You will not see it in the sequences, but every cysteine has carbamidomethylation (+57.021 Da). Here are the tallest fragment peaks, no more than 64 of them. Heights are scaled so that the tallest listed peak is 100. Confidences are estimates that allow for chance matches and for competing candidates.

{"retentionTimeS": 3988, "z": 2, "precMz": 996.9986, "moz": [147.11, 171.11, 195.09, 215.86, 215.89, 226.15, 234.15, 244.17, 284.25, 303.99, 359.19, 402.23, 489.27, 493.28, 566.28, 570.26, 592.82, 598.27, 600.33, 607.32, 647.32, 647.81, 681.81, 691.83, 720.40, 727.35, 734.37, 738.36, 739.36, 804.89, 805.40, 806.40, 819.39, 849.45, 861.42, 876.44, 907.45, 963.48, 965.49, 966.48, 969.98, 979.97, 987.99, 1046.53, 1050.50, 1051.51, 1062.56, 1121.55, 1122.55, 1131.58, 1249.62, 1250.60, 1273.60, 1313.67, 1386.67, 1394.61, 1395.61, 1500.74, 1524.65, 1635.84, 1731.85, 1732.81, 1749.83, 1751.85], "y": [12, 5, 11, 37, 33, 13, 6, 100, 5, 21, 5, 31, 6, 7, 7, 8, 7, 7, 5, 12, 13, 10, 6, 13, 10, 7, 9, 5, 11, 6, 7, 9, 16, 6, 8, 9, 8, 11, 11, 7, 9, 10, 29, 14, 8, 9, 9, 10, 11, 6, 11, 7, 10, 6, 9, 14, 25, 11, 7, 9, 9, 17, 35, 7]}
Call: ELLHNIENVSEDQLDPK, 99%
PTMs: none
Calculated mass: 1991.9800 Da
Precursor error: +1.3 ppm
Explained intensity: 42%
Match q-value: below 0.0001
Protein match: Guanylate binding protein family member 6 (LOC513659, F1N1I1)
Protein positions: 244-260
Order not fixed by the main ion series: E1-L3, S10-D12, Q13-L14
Peak annotations: y1 = 147.11 | y2 = 244.17 | y3 = 359.19 | y5 = 600.33 | y11 = 1273.60 | y12 = 1386.67 | y13 = 1500.74 | y14++ = 819.39 | b4 = 493.28 | b5 = 607.32 | b6 = 720.40 | b7 = 849.45 | b8 = 963.48 | b9 = 1062.56 | b15 = 1749.83 | y2-H2O = 226.15 | b10-H2O = 1131.58 | b10-H2O++ = 566.28 | b15-H2O = 1731.85 | b15-NH3 = 1732.81 | p-H2O++ = 987.99

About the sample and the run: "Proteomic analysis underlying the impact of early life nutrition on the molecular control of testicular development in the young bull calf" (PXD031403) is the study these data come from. Sample species: Bos taurus. Sample details: material: testes parenchyma. Protein cleavage by trypsin. Acquisition: HCD on Q Exactive.